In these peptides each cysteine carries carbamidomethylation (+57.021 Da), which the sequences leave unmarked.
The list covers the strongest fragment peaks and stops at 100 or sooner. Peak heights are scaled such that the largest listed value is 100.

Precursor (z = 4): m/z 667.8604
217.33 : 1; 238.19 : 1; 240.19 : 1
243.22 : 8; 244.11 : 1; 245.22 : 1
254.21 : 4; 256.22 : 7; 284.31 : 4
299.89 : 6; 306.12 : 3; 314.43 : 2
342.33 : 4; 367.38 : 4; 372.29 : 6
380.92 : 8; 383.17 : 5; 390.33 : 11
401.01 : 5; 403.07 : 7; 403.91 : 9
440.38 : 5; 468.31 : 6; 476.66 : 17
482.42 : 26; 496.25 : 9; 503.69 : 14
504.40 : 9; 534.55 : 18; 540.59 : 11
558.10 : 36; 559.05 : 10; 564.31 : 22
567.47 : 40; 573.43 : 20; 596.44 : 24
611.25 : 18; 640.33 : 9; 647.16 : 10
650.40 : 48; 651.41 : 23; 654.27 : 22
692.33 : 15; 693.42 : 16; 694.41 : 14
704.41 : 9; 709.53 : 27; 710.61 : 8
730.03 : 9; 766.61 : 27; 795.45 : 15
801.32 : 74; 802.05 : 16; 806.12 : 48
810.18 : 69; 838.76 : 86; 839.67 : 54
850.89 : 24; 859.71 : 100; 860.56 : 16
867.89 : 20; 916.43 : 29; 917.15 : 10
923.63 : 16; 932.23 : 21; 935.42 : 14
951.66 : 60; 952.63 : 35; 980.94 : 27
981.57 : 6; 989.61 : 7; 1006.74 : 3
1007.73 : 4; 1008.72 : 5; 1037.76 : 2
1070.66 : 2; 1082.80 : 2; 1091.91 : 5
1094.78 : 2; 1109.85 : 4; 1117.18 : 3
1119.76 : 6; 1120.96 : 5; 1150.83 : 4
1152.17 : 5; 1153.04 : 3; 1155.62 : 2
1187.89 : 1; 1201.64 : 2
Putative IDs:
1. ANHEQIIEAIK[+8.0142]EM[+15.9949]SVLELNDLVK[+8.0142] - 0.99
Modified residues: a heavy SILAC label on K11, oxidation on M13 and a heavy SILAC label on K23
Error: +0.0 ppm
Bonds covered: 11 of 22
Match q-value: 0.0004
Protein match: Large ribosomal subunit protein bL12 (rplL, A6QEJ2)
Organism: Staphylococcus aureus
Fragment ions: 254.21 [y2] | 367.38 [y3] | 482.42 [y4] | 596.44 [y5] | 709.53 [y6] | 951.66 [y8] | 476.66 [y8^2+] | 867.89 [y15^2+] | 932.23 [y16^2+] | 693.42 [b6] | 403.91 [b7^2+] | 935.42 [b8] | 468.31 [b8^2+] | 810.18 [b14^2+] | 540.59 [b14^3+] | 859.71 [b15^2+] | 916.43 [b16^2+] | 611.25 [b16^3+] | 980.94 [b17^2+] | 730.03 [b19^3+] | 806.12 [b21^3+] | 306.12 [b3-17] | 989.61 [b9-17] | 766.61 [b13^2+ or y13-18^2+] | 838.76 [b22^3+ or y7] | 710.61 [y6 iso1] | 952.63 [y8 iso1]

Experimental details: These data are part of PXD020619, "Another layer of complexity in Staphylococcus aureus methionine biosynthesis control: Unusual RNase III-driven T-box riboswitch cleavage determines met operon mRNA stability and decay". Sample origin: Staphylococcus aureus subsp. aureus str. Newman. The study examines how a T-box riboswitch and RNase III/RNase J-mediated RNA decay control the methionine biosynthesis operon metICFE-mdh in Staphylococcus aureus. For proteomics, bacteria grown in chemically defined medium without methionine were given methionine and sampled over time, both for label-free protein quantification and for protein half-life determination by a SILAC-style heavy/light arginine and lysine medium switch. The sample: strain: Newman; material: cells; medium: chemically defined medium without methionine; treatment: methionine addition after methionine deprivation; dose: 10 mM methionine. For digestion, trypsin was used. The fragment scans are low resolution (about ±0.5 m/z).